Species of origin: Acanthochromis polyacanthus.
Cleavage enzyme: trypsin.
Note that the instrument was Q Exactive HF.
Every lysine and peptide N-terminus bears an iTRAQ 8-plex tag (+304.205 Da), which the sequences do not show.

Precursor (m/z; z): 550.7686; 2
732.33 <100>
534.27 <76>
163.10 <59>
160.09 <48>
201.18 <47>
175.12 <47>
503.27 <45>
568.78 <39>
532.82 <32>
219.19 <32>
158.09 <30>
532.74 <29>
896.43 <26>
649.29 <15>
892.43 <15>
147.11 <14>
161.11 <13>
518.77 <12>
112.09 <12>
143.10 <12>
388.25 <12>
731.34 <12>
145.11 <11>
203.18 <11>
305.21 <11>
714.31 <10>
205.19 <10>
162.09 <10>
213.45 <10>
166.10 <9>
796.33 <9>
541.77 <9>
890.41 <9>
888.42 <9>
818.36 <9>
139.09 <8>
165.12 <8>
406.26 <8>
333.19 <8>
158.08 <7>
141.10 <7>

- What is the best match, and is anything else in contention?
  M(ox)DSNTGR
How sure: 98%

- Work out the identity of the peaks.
  112.09 [imm R-NH3], 158.09 [y1-NH3], 175.12 [y1], 333.19 [y3], 503.27 [b2-CH4SO], 518.77 [precursor-CH4SO++], 534.27 [y5], 541.77 [precursor-H2O++], 649.29 [y6]

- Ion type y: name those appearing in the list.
  y1, y3, y5 and y6.

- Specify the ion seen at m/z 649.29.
  m/z 649.29 is assigned as y6, that is, the last 6 residues (DSNTGR), charge 1+.